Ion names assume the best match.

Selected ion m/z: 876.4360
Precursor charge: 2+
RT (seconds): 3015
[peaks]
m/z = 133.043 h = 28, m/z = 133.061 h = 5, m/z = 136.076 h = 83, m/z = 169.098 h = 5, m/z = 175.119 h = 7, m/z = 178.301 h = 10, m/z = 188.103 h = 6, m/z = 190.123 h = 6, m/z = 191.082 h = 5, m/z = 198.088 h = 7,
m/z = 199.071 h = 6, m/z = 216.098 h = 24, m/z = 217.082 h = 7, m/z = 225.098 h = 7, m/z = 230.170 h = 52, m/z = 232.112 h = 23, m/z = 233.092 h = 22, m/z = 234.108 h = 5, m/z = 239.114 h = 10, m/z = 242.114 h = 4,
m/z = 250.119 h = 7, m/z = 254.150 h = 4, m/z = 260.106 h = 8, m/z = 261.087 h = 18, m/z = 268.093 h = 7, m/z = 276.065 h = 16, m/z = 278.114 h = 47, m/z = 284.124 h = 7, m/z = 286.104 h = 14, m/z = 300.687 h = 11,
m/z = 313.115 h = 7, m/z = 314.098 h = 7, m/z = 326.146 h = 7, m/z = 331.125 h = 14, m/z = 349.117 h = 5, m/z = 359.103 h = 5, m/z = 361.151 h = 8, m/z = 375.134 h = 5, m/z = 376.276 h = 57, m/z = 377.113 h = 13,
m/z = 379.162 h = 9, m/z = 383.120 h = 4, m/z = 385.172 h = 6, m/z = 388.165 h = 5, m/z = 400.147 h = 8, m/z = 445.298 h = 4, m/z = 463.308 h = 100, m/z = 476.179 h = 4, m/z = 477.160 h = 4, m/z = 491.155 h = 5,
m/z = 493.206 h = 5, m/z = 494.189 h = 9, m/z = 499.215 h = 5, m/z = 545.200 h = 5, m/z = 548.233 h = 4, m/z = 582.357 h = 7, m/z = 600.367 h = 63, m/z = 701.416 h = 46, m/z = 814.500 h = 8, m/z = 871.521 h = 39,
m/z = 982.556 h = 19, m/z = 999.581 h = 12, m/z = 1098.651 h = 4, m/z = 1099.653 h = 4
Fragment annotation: 133.043 [imm(C(cam))]; 136.076 [imm(Y)]; 188.103 [internal-NT-CO]; 198.088 [internal-NT-H2O]; 199.071 [internal-TD-H2O]; 216.098 [internal-NT]; 217.082 [internal-TD]; 225.098 [internal-HS]; 230.170 [cleaved tag]; 239.114 [internal-TH]; 250.119 [a2]; 260.106 [b2-H2O]; 261.087 [b2-NH3]; 276.065 [internal-DC[Carbamidomethyl]]; 278.114 [b2]; 313.115 [internal-NTD-H2O]; 326.146 [internal-THS]; 331.125 [internal-NTD]; 359.103 [internal-TDC[Carbamidomethyl]-H2O]; 361.151 [b3-H2O]; 375.134 [internal-DC[Carbamidomethyl]V]; 376.276 [y1]; 377.113 [internal-TDC[Carbamidomethyl]]; 379.162 [b3]; 388.165 [internal-C[Carbamidomethyl]VQ]; 445.298 [y2-H2O]; 463.308 [y2]; 476.179 [b4-H2O]; 477.160 [b4-NH3]; 491.155 [internal-NTDC[Carbamidomethyl]]; 494.189 [b4]; 582.357 [y3-H2O]; 600.367 [y3]; 701.416 [y4]; 814.500 [y5]; 871.521 [y6]; 982.556 [y7-NH3]; 999.581 [y7]; 1098.651 [y8]; 1099.653 [y8 isotope]
Leading candidate: YNTDC[Carbamidomethyl]VQGLTHSK[TMT6plex]
Conf.: 99%
Modified residues: carbamidomethylation on C5 and a TMT 6/10/11-plex tag on K13
Elemental formula: C71[13C]4H119N20[15N]O25S
Mass error: +3.6 ppm
Matched intensity: 81%
Backbone bonds with an ion: 11 of 12
Taxon: Mus musculus
Observed mass: 1750.857 Da
Order not shown by the fragments: Y1-N2

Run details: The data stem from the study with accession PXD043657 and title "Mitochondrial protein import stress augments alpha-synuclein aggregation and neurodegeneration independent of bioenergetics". The sample was prepared from Mus musculus. Experimental condition: material: spinal cord, Triton X-100 insoluble fraction; extract: 0.5% Triton X-100 insoluble fraction. Proteolysis was carried out with trypsin. MS used: Orbitrap Fusion Lumos.